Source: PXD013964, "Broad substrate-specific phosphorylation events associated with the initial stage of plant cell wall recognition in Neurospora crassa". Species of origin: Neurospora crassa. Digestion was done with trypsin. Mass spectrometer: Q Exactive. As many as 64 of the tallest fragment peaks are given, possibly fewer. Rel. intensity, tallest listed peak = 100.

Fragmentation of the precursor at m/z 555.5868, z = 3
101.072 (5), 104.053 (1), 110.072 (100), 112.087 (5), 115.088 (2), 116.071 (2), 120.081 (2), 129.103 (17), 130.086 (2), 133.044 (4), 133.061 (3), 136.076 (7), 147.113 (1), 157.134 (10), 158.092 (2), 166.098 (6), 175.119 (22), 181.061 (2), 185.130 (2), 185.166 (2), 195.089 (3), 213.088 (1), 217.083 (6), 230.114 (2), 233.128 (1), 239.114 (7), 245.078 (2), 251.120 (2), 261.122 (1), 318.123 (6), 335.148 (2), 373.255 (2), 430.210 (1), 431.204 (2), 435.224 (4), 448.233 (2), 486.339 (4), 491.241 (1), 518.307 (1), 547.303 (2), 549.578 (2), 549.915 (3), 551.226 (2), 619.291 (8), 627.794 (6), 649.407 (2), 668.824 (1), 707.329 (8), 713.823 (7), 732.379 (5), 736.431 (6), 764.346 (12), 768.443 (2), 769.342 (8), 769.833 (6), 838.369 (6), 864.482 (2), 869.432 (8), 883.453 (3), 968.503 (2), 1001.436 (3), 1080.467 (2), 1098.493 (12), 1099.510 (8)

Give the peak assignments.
{"immonium M": 104.053, "immonium H": 110.072, "immonium R-17": 112.087, "immonium C(cam)": 133.044, "immonium Y": 136.076, "y1-17": 158.092, "y1": 175.119, "int. PY-28": 233.128, "b2": 239.114, "int. PY": 261.122, "y2-17": 318.123, "y2": 335.148, "y3-17": 431.204, "y3": 448.233, "y4": 547.303, "precursor-18^3": 549.578, "precursor-17^3": 549.915, "y9-17^2": 619.291, "y9^2": 627.794, "y5": 707.329, "y11^2": 713.823, "y12^2": 764.346, "y6": 838.369, "y7": 1001.436, "y8": 1098.493}

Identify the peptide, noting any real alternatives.
- HTGDRPYMC(cam)VLC(cam)R (0.99)

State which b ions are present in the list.
b2.